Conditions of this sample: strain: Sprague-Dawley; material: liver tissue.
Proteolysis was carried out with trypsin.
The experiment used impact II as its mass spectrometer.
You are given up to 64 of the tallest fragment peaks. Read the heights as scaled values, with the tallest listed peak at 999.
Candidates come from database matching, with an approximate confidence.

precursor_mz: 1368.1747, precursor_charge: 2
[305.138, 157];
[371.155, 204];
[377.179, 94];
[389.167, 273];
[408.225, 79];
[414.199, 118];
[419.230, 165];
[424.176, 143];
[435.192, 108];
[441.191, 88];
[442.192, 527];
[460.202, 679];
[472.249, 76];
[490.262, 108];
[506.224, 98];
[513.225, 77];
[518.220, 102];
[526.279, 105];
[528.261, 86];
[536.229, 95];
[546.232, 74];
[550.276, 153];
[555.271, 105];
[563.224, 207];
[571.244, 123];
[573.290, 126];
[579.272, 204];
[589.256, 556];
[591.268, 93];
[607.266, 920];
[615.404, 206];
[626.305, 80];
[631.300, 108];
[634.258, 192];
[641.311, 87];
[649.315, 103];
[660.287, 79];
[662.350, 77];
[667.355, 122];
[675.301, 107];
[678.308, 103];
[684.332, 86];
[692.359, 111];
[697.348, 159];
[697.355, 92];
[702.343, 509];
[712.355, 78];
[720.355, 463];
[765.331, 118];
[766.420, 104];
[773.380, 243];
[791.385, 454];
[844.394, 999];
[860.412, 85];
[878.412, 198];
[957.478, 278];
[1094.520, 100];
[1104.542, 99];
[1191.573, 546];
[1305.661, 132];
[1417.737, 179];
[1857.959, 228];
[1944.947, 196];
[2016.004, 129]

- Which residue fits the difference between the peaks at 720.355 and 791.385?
  Here the gap is 71.030, a match for alanine (A) with its residue mass of 71.037.

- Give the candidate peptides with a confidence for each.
  ATESAFIASPEDVLISFLPLAHMFE (secure)

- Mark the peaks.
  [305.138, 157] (n/a);
[371.155, 204] (b4-H2O);
[377.179, 94] (n/a);
[389.167, 273] (b4);
[408.225, 79] (n/a);
[414.199, 118] (n/a);
[419.230, 165] (n/a);
[424.176, 143] (n/a);
[435.192, 108] (n/a);
[441.191, 88] (int. PEDV);
[442.192, 527] (b5-H2O);
[460.202, 679] (b5);
[472.249, 76] (n/a);
[490.262, 108] (n/a);
[506.224, 98] (n/a);
[513.225, 77] (n/a);
[518.220, 102] (n/a);
[526.279, 105] (n/a);
[528.261, 86] (n/a);
[536.229, 95] (n/a);
[546.232, 74] (n/a);
[550.276, 153] (int. PLAHM);
[555.271, 105] (n/a);
[563.224, 207] (y4);
[571.244, 123] (n/a);
[573.290, 126] (n/a);
[579.272, 204] (a6);
[589.256, 556] (b6-H2O);
[591.268, 93] (n/a);
[607.266, 920] (b6);
[615.404, 206] (n/a);
[626.305, 80] (n/a);
[631.300, 108] (n/a);
[634.258, 192] (y5);
[641.311, 87] (n/a);
[649.315, 103] (n/a);
[660.287, 79] (n/a);
[662.350, 77] (n/a);
[667.355, 122] (int. PEDVLI);
[675.301, 107] (n/a);
[678.308, 103] (n/a);
[684.332, 86] (n/a);
[692.359, 111] (a7);
[697.348, 159] (int. PLAHMF);
[697.355, 92] (n/a);
[702.343, 509] (b7-H2O);
[712.355, 78] (n/a);
[720.355, 463] (b7);
[765.331, 118] (n/a);
[766.420, 104] (n/a);
[773.380, 243] (b8-H2O);
[791.385, 454] (b8);
[844.394, 999] (y7);
[860.412, 85] (b9-H2O);
[878.412, 198] (b9);
[957.478, 278] (y8);
[1094.520, 100] (n/a);
[1104.542, 99] (y9);
[1191.573, 546] (y10);
[1305.661, 132] (n/a);
[1417.737, 179] (y12);
[1857.959, 228] (y16);
[1944.947, 196] (y17);
[2016.004, 129] (y18)